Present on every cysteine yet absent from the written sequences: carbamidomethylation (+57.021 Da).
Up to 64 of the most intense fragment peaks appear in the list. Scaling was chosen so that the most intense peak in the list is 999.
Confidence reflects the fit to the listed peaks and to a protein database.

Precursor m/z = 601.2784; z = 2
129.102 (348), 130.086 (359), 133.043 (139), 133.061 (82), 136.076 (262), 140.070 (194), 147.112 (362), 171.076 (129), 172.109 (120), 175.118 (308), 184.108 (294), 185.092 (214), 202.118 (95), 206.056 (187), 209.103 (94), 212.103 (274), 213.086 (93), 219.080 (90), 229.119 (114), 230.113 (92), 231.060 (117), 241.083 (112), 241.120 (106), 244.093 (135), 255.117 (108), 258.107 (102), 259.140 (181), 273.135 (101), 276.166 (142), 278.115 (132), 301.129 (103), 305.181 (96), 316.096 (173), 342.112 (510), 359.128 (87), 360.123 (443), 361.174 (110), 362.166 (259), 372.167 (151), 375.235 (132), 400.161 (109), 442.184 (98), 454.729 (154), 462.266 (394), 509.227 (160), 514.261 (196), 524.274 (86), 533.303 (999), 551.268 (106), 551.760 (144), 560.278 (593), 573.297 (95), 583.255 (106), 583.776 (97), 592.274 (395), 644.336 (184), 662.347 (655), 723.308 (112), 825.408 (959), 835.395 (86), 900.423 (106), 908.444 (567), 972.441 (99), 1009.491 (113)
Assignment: QTM(ox)YEASVTR (0.99)
Modified residues: oxidation on M3
Formula: C49H80N14O19S
Monoisotopic mass: 1200.5445 Da
Backbone bonds with an ion: 8 of 9
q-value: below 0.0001
Organism: Cupriavidus metallidurans
Neutral mass: 1200.542 Da
Residues the ladder does not order: Q1-T2
Annotated peaks:
129.102 348 ?
130.086 359 ?
133.043 139 ?
133.061 82 ?
136.076 262 Imm-Y
140.070 194 ?
147.112 362 ?
171.076 129 ?
172.109 120 ?
175.118 308 y1
184.108 294 ?
185.092 214 ?
202.118 95 a2
206.056 187 ?
209.103 94 ?
212.103 274 b2-18
213.086 93 b2-17
219.080 90 ?
229.119 114 ?
230.113 92 b2
231.060 117 ?
241.083 112 ?
241.120 106 ?
244.093 135 ?
255.117 108 ?
258.107 102 ?
259.140 181 y2-17
273.135 101 ?
276.166 142 y2
278.115 132 ?
301.129 103 ?
305.181 96 ?
316.096 173 ?
342.112 510 ?
359.128 87 ?
360.123 443 b3-17
361.174 110 ?
362.166 259 ?
372.167 151 ?
375.235 132 y3
400.161 109 ?
442.184 98 ?
454.729 154 ?
462.266 394 y4
509.227 160 ?
514.261 196 ?
524.274 86 ?
533.303 999 y5
551.268 106 ?
551.760 144 ?
560.278 593 ?
573.297 95 ?
583.255 106 ?
583.776 97 ?
592.274 395 p-18^2
644.336 184 y6-18
662.347 655 y6
723.308 112 ?
825.408 959 y7
835.395 86 ?
900.423 106 ?
908.444 567 y8-64
972.441 99 y8
1009.491 113 y9-64

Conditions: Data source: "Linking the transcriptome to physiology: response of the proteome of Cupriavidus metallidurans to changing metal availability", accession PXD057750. Taxon: Cupriavidus metallidurans CH34. Sample conditions: medium: Tris-buffered mineral salt medium with sodium gluconate. Protein digestion was performed with trypsin. The spectra come from Orbitrap Exploris 480, and fragmentation was by HCD.